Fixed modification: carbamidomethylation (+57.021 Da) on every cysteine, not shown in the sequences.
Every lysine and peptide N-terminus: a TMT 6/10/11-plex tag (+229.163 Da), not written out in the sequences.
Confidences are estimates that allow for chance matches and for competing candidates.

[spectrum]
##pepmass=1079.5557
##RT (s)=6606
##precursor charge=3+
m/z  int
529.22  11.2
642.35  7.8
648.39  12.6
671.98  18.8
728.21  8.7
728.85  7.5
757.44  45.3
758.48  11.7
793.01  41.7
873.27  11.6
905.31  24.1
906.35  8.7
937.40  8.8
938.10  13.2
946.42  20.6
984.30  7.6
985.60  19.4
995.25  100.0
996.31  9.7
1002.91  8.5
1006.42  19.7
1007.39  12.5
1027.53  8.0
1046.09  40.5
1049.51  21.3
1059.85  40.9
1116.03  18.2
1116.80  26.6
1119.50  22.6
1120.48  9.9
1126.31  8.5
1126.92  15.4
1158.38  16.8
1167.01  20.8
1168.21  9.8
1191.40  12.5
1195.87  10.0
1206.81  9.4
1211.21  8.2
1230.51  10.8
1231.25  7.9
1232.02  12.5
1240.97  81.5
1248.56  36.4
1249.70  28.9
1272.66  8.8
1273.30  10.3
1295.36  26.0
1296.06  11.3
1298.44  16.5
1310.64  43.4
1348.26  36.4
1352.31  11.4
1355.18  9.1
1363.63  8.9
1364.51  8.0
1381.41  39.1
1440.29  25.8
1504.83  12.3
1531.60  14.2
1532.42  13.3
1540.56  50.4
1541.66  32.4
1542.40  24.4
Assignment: EGLLDVEKLECEDELTGAEISCLR - very high
Molecular formula: C131[13C]8H232N32[15N]2O49S2 | Matched intensity: 52% | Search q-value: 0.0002 | Residues the ladder does not order: E1-L3, V6-E7, C11-E12, G17-E19, I20-L23
Peak assignments:
ion	m/z
y5	648.39
y8	905.31
y9	1006.42
y10	1119.50
y11	1248.56
y12	1363.63
y19^2	1240.97
b3	529.22
b4	642.35
b5	757.44
b7	985.60
b8^2	671.98
b9^2	728.85
b10^2	793.01
b12^2	937.40
b13^2	995.25
b14^2	1059.85
b15^2	1116.03
b16^2	1167.01
b19^2	1295.36
b23^2	1531.60
y11-18 or b18^2	1230.51
b5+i	758.48
y8+i	906.35
y9+i	1007.39
y10+i	1120.48
y11+i	1249.70
y12+i	1364.51

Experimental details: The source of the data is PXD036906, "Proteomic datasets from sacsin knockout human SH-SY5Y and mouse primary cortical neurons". Organism of origin: Mus musculus. Protein cleavage by trypsin. The fragmentation method was CID. Low-resolution MS/MS; allow 0.5 m/z on fragment masses.